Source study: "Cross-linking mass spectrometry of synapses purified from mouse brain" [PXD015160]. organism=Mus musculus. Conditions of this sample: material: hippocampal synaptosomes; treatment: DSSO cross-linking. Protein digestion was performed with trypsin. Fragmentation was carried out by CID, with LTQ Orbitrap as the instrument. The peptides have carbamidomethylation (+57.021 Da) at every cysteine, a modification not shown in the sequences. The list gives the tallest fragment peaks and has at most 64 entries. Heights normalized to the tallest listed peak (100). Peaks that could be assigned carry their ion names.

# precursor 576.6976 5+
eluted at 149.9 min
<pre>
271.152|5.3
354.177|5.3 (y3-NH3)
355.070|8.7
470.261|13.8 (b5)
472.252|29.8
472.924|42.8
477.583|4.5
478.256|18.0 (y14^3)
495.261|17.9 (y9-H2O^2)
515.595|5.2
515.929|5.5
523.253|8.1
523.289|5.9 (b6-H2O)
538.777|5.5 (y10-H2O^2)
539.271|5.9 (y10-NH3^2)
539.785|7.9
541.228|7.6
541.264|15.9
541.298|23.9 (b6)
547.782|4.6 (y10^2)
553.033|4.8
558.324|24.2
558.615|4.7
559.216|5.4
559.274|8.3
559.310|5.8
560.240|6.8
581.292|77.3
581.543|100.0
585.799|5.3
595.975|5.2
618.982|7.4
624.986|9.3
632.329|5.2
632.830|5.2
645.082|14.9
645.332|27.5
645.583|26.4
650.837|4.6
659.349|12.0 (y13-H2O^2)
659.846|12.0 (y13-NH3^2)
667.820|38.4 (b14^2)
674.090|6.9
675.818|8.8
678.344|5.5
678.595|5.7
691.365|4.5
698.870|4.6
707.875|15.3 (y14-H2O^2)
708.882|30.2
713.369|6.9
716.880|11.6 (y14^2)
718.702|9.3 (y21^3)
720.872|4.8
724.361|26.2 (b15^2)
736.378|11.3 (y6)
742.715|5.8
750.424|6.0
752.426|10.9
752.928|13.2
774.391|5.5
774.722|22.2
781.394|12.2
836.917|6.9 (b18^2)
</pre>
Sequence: VADALANAAGHLDDLPGALSALSDLHAH(+15.99)K [15%]; alternatively VADALANAAGHLDDLPGALSALSDLH(+15.99)AHK [15%]; alternatively VADALANAAGHLDDLP(+15.99)GALSALSDLHAHK [5%]; alternatively another sequence or form [65%]
Same sequence; the site is what is uncertain.